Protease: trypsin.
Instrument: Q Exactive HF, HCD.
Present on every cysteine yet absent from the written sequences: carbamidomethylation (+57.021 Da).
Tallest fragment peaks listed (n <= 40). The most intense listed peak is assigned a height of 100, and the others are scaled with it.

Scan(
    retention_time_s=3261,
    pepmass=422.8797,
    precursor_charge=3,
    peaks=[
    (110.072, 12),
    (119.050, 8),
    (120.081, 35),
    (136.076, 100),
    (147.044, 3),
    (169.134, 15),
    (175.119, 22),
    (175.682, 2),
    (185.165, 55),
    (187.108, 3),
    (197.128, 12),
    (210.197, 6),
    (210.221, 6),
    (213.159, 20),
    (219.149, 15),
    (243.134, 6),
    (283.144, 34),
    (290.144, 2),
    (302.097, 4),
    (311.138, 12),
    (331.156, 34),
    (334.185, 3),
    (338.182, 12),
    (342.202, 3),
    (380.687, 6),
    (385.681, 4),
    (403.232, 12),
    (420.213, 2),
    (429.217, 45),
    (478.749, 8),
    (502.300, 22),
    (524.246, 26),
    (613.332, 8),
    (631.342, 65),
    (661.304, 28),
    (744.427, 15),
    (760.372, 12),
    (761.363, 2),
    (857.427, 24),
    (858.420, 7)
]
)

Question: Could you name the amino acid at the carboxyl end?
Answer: Arginine (R).

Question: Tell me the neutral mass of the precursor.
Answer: 1265.617 Da, from (m/z − 1.00728) × 3.

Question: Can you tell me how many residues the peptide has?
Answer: It has 10 residues.

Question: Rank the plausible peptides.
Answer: YFVPVHGEYR
P(correct): 99%
Not ruled out: none found

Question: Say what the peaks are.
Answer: 175.119 is y1 +R, 338.182 is y2 +Y, 524.246 is y4 +GE, 661.304 is y5 +H, 331.156 is y5++, 760.372 is y6 +V, 380.687 is y6++, 857.427 is y7 +P, 429.217 is y7++, 478.749 is y8++ +V, 311.138 is b2 +YF, 420.213 is y7-H2O++, 283.144 is a2, 169.134 is int VP-CO, 197.128 is int VP, 334.185 is int PVH, 110.072 is imm. H, 120.081 is imm. F, 136.076 is imm. Y
Probable co-eluting peptide: VLEVIDR (2+, m/z 422.25): 213.159 is b2, 290.144 is y2, 342.202 is b3, 403.232 is y3, 502.300 is y4, 631.342 is y5, 744.427 is y6